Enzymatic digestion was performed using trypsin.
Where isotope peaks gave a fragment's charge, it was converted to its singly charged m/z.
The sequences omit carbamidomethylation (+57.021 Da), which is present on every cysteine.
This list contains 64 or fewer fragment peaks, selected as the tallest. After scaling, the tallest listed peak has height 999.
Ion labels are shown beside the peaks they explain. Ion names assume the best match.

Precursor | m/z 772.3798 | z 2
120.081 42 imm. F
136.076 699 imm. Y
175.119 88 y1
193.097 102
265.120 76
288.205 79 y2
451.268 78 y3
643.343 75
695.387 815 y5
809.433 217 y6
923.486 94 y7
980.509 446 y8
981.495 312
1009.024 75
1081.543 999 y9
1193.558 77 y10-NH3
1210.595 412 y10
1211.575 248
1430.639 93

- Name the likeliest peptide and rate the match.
  LGYETGNNPFYLR
Posterior probability: 99%

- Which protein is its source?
  Large ribosomal subunit protein uL15m (LOC118273266, A0A2H1VD17, Spodoptera frugiperda), residues 63 to 75; the same sequence is also encoded elsewhere (other genes: 1).

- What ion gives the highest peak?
  m/z 1081.543, ion y9, the last 9 residues (TGNNPFYLR), charge 1+.

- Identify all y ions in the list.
  y1, y2, y3, y5, y6, y7, y8, y9 and y10.

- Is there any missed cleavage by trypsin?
  None present.